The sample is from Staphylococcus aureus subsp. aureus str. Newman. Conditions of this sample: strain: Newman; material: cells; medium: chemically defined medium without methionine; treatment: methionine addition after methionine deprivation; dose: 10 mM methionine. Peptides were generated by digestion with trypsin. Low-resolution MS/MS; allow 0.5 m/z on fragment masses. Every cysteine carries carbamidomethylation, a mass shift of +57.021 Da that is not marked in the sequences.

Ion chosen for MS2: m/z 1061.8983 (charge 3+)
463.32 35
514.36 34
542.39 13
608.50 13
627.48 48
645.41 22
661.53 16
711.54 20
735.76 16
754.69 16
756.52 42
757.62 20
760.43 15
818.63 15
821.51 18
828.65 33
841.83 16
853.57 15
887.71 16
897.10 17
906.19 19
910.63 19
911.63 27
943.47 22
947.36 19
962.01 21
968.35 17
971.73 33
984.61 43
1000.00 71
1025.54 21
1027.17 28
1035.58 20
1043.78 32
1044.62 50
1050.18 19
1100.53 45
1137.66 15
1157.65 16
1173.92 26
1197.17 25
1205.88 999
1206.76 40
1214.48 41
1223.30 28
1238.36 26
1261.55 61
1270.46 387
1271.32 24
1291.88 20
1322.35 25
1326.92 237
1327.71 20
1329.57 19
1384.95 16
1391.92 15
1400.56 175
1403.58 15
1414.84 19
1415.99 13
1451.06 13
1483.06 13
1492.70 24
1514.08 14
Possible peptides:
#1 TVALFIEPISNPQM[Oxidation]IAIDVK[Label:13C(6)15N(2)]PYYQLCK[Label:13C(6)15N(2)] (prob. 0.80)
#2 TVALFIEPISNP[Oxidation]QMIAIDVK[Label:13C(6)15N(2)]PYYQLCK[Label:13C(6)15N(2)] (prob. 0.10)
Localization is not certain.
From protein: homocysteine desulfhydrase (NWMN_0351, A0A0H3KEB2); Location: 133-159; Organism: Staphylococcus aureus; Observed mass: 3182.673 Da
Peak annotations for the leading candidate: 514.36 b5-H2O, 627.48 b6-H2O, 645.41 b6, 756.52 b7-H2O, 757.62 b7-H2O M+1, 971.73 y24+++, 984.61 b9, 1000.00 y16++, 1100.53 y18++, 1205.88 y20++, 1214.48 y9, 1270.46 y21++, 1326.92 y22++, 1400.56 y23++